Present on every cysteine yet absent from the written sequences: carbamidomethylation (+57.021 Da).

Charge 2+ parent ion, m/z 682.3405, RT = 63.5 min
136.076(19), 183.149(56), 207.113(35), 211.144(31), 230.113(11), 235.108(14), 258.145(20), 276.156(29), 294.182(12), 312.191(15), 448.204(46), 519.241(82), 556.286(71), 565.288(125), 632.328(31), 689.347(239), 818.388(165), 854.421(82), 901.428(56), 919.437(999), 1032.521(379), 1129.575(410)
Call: YAPLTEGLAGDEK, near certain
Modified residues: none
Calculated mass: 1362.6667 Da
Matched intensity: 97%
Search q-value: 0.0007
Species: Homo sapiens
Precursor neutral mass: 1362.666 Da
Cleavage: one end was not made by the enzyme
Assignments:
919.437	y9+
1129.575	y11+
1032.521	y10+
689.347	y7+
818.388	y8+
565.288	y11++
519.241	y5+
556.286	y11-H2O++
183.149	int PL-CO
901.428	y9-H2O+
448.204	y4+
207.113	a2+
632.328	y6+
211.144	int PL
276.156	y2+
258.145	y2-H2O+
136.076	Imm-Y
312.191	int PLT
235.108	b2+
294.182	int PLT-H2O

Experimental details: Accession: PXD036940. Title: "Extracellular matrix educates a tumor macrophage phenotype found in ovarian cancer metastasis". Species: Homo sapiens. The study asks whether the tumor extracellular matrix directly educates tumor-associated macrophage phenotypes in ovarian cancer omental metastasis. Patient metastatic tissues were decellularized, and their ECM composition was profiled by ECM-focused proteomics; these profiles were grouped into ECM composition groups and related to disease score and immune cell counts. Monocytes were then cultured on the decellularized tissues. Decellularized tissue sections; ECM enriched, solubilized in 8 M urea, reduced, alkylated, Lys-C and trypsin digested; label-free nanoUPLC-MS/MS (Orbitrap), Mascot search. Conditions of this sample: clinical group: ovarian cancer metastasis; extract: ECM enrichment, urea solubilization, trypsin digest. Enzyme: trypsin. MS used: Q Exactive.